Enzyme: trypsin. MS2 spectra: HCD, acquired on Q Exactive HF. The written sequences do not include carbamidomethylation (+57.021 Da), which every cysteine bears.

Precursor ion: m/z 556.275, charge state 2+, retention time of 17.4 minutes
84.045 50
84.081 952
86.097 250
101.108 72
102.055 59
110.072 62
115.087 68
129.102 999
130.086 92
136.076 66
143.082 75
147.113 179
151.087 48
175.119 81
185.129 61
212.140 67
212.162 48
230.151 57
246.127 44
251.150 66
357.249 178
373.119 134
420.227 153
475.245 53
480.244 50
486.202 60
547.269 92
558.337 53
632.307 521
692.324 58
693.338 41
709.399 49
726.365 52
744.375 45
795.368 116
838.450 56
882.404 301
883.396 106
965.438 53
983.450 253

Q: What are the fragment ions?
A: 147.113 -> y1; 420.227 -> y3; 632.307 -> y5; 795.368 -> y6; 882.404 -> y7; 983.450 -> y8; 230.151 -> b2; 480.244 -> b4; 692.324 -> b6; 965.438 -> b8; 129.102 -> y1-H2O; 130.086 -> y1-NH3; 212.140 -> b2-H2O; 101.108 -> a1; 547.269 -> precursor-H2O++; 373.119 -> internal PDC; 486.202 -> internal PDCI; 84.081 -> Imm-K-NH3; 86.097 -> Imm-L/I; 136.076 -> Imm-Y

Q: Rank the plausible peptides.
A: KTSYPDCIK (0.99)

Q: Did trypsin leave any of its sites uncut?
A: Count: 1. Location: after K1.

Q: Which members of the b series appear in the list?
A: b2, b4, b6 and b8.

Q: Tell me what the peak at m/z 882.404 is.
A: That peak, m/z 882.404, is y7: the last 7 residues (SYPDCIK), charge 1+.